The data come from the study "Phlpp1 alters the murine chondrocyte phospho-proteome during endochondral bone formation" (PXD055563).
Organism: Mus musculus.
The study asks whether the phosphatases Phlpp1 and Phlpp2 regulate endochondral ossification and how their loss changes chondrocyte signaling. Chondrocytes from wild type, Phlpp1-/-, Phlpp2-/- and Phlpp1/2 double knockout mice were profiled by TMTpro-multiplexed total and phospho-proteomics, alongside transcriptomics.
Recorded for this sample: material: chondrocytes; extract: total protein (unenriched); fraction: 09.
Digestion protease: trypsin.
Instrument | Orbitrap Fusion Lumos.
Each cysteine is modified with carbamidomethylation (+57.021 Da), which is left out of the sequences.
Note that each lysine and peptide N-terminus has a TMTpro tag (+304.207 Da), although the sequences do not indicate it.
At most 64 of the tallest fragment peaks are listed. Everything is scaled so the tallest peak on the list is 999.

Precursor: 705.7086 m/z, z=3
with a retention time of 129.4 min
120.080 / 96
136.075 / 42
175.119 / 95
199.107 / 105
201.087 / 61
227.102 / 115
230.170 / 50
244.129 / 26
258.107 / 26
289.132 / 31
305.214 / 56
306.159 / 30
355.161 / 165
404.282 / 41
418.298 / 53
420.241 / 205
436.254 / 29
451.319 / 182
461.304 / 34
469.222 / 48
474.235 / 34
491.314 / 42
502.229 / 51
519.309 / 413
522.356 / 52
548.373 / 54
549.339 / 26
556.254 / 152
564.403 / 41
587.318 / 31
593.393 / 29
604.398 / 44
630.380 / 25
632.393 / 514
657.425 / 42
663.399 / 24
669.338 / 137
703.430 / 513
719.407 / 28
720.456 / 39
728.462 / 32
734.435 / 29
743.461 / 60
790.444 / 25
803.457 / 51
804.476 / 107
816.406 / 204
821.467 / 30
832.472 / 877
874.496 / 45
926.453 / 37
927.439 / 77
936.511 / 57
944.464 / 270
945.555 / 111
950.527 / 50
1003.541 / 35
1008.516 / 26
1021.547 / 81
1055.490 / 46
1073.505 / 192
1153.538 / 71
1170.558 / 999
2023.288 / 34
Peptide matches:
  DVLAEIPEQFLSYMR - 99%
Modifications: only the fixed ones; Calculated monoisotopic mass: 2114.1043 Da; Error: -0.1 ppm; Share of listed intensity explained: 81%; Backbone bonds with an ion: 14 of 14; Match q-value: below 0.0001; Protein: Copine-8 (Cpne8, Q9DC53)
Fragment assignments:
120.080 / 96 <imm F>
136.075 / 42 <imm Y>
175.119 / 95 <y1>
199.107 / 105 <internal PE-CO>
201.087 / 61 <internal AE>
227.102 / 115 <internal PE>
230.170 / 50 <?>
244.129 / 26 <?>
258.107 / 26 <internal EQ>
289.132 / 31 <y2-NH3>
305.214 / 56 <whole tag>
306.159 / 30 <y2>
355.161 / 165 <internal PEQ>
404.282 / 41 <?>
418.298 / 53 <?>
420.241 / 205 <b1>
436.254 / 29 <?>
451.319 / 182 <?>
461.304 / 34 <?>
469.222 / 48 <y3>
474.235 / 34 <?>
491.314 / 42 <a2>
502.229 / 51 <internal PEQF>
519.309 / 413 <b2>
522.356 / 52 <?>
548.373 / 54 <?>
549.339 / 26 <?>
556.254 / 152 <y4>
564.403 / 41 <?>
587.318 / 31 <?>
593.393 / 29 <?>
604.398 / 44 <a3>
630.380 / 25 <?>
632.393 / 514 <b3>
657.425 / 42 <?>
663.399 / 24 <?>
669.338 / 137 <y5>
703.430 / 513 <b4>
719.407 / 28 <?>
720.456 / 39 <?>
728.462 / 32 <?>
734.435 / 29 <?>
743.461 / 60 <?>
790.444 / 25 <?>
803.457 / 51 <?>
804.476 / 107 <a5>
816.406 / 204 <y6>
821.467 / 30 <?>
832.472 / 877 <b5>
874.496 / 45 <?>
926.453 / 37 <y7-H2O>
927.439 / 77 <y7-NH3>
936.511 / 57 <?>
944.464 / 270 <y7>
945.555 / 111 <b6>
950.527 / 50 <?>
1003.541 / 35 <?>
1008.516 / 26 <?>
1021.547 / 81 <?>
1055.490 / 46 <y8-H2O>
1073.505 / 192 <y8>
1153.538 / 71 <y9-NH3>
1170.558 / 999 <y9>
2023.288 / 34 <?>
Another precursor seems to contribute: VPELMEMFLPATK (3+), giving y1 451.319, b3 630.380, y4 720.456, b4 743.461, b5 874.496, b6 1003.541